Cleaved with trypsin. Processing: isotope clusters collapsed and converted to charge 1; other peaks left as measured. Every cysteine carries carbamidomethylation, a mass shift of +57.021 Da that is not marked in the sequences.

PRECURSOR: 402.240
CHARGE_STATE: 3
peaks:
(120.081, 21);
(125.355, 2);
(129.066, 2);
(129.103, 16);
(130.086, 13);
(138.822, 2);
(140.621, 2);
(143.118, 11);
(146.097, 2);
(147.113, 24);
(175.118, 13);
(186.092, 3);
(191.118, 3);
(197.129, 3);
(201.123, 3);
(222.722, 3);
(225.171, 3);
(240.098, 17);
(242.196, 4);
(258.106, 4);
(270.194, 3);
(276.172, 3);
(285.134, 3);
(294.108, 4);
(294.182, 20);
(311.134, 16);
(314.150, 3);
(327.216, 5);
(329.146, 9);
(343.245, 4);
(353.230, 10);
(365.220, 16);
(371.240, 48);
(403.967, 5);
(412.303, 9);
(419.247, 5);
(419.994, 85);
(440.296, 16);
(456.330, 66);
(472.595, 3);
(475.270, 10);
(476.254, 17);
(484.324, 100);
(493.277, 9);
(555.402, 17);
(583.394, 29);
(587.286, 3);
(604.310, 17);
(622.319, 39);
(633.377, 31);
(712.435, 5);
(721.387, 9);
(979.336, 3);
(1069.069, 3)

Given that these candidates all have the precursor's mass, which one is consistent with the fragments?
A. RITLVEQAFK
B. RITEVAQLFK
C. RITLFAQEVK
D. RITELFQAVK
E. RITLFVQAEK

A. Matching the b and y ions to the spectrum gives 11 for A, 4 for B, 5 for C, 3 for D and 5 for E.

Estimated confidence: near certain, 99%
Peak identities: 120.081 imm F, 129.103 y1-H2O+, 130.086 y1-NH3+, 147.113 y1+, 240.098 int EQ-H2O, 242.196 a2+, 258.106 int EQ, 270.194 b2+, 276.172 y2-H2O+, 294.182 y2+, 311.134 int EQA-H2O, 329.146 int EQA, 343.245 a3+, 353.230 b3-H2O+, 365.220 y3+, 371.240 b3+, 456.330 a4+, 475.270 y4-H2O+, 476.254 y4-NH3+, 484.324 b4+, 493.277 y4+, 555.402 a5+, 583.394 b5+, 604.310 y5-H2O+, 622.319 y5+, 712.435 b6+, 721.387 y6+